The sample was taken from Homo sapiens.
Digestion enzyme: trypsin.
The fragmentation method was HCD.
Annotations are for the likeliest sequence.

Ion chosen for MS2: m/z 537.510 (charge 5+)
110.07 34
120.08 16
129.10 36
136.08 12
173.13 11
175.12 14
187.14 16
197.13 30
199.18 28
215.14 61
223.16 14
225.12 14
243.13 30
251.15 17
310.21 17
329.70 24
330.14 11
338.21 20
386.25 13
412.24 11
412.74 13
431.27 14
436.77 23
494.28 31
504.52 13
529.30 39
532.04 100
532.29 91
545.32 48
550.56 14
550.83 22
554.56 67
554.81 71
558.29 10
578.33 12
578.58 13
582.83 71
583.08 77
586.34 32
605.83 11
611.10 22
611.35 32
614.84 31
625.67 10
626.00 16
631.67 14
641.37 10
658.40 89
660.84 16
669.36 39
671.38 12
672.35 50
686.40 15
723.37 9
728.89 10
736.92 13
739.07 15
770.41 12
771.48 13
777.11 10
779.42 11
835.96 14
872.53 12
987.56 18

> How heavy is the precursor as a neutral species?
2682.514 Da; that is (m/z − 1.00728) times 5.

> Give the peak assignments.
y1 +R = 175.12, y3 +QK = 431.27, y4 +N = 545.32, y5 +I = 658.40, y5(2+) = 329.70, y6 +I = 771.48, y6(2+) = 386.25, y7 +T = 872.53, y7(2+) = 436.77, y8 +D = 987.56, y8(2+) = 494.28, y9(2+) +I = 550.83, y10(2+) +A = 586.34, y12(2+) +SI = 686.40, y13(2+) +T = 736.92, y20(3+) = 739.07, b2 +EL = 243.13, y5-NH3 = 641.37, b2-H2O = 225.12, b3-H2O = 338.21, a2 = 215.14

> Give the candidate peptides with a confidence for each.
ELIIGDRQTGKTSIAIDTIINQKR
Confidence in the match: 99%
Close rivals: none

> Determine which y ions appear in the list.
y1, y3, y4, y5, y6, y7, y8, y9, y10, y12, y13 and y20.

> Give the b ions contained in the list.
b2.

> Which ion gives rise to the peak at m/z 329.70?
Peak at m/z 329.70, assigned y5(2+): the last 5 residues (INQKR), charge 2+.